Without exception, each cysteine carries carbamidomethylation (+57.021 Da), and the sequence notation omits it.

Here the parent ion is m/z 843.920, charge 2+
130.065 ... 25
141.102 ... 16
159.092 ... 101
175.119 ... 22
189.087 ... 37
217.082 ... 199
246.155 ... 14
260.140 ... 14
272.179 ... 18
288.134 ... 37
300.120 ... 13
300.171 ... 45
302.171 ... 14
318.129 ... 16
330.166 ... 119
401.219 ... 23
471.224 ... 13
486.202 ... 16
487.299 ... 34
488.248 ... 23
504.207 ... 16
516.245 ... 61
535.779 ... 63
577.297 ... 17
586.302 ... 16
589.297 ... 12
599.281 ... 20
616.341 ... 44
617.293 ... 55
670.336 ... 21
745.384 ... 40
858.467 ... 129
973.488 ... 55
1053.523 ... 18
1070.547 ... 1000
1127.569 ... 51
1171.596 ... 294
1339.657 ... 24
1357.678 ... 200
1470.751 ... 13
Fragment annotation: 175.119 (y1) | 246.155 (y2) | 487.299 (y4) | 616.341 (y5) | 745.384 (y6) | 858.467 (y7) | 973.488 (y8) | 1070.547 (y9) | 535.779 (y9^2+) | 1171.596 (y10) | 586.302 (y10^2+) | 1357.678 (y11) | 1470.751 (y12) | 217.082 (b2) | 330.166 (b3) | 516.245 (b4) | 617.293 (b5) | 1053.523 (y9-17) | 577.297 (y10-18^2+) | 1339.657 (y11-18) | 670.336 (y11-18^2+) | 599.281 (b5-18) | 189.087 (a2) | 302.171 (a3) | 488.248 (a4) | 589.297 (a5) | 260.140 (int. WT-28) | 288.134 (int. WT) | 300.171 (int. IW) | 401.219 (int. IWT) | 159.092 (immonium W)
Peptide call: SEIWTPDLEEQLAR [99%]
Mods: none
Formula: C74H115N19O26
Calculated mass: 1685.8261 Da
Intensity explained: 94%
Taxon: Sordaria macrospora
Residues whose order the peaks leave open: S1-E2, Q11-L12

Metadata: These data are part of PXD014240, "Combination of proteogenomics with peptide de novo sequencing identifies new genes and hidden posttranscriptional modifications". Taxon: Sordaria macrospora. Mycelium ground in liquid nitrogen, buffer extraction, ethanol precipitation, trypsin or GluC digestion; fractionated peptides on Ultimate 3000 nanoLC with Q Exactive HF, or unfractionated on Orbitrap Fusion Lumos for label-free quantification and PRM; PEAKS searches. Experimental condition: strain: R19027 (wild type); genotype: wild type; genome: PRJNA391581; material: mycelium; time: 7 days; medium: BMM liquid medium; method: trypsin digestion, pH 8. Cleavage enzyme: trypsin.